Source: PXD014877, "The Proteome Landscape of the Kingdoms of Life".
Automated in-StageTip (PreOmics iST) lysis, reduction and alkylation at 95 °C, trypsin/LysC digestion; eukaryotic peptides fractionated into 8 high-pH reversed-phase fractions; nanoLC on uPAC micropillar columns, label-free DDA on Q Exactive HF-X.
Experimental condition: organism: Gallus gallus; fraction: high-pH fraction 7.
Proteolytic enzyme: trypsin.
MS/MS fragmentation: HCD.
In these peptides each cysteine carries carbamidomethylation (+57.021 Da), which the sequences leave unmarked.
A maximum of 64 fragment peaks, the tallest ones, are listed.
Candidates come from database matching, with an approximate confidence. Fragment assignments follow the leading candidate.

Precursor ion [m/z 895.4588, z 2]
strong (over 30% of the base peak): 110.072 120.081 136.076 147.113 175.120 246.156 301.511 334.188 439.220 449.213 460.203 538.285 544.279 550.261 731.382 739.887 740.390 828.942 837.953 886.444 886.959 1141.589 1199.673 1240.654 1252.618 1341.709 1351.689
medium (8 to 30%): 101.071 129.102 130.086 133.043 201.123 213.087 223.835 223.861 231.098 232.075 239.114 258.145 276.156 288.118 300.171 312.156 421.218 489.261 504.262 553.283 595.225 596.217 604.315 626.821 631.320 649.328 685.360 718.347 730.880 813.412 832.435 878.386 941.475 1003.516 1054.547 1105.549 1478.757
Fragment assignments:
740.39 y12++ 13C
1341.71 y11
739.89 y12++
110.07 Imm-H
439.22 y3
1141.59 y9
1240.65 y10
837.95 y14++
449.21 b4
886.96 precursor-NH3++
731.38 y12-NH3++
147.11 y1
828.94 y14-H2O++
550.26 b5
136.08 Imm-Y
120.08 Imm-F
886.44 precursor-H2O++
334.19 internal PVH
1252.62 b11
1351.69 b12
544.28 b10-H2O++
538.29 y4
1478.76 y12
730.88 y12-H2O++
276.16 y2
1105.55 b10
130.09 y1-NH3
631.32 b6-H2O
941.48 y7
129.10 y1-H2O
213.09 b2
553.28 b10++
239.11 internal HT
489.26 b9++
258.15 y2-H2O
685.36 y5
312.16 b3
649.33 b6
421.22 a4
101.07 Imm-Q
1054.55 y8
626.82 b11++
201.12 internal TV
813.41 y6
718.35 b7-H2O
Leading candidate: DPVHTVSLQQFVYEK
Probability: 99%
PTMs: none
Molecular formula: C82H124N20O25
Monoisotopic mass: 1788.9046 Da
Share of listed intensity explained: 79%
Cleavages seen: 14 of 14
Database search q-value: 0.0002
Source protein: Importin-11 (IPO11, A0A8V0YDA3)
Taxon: Gallus gallus
Order taken from the database: none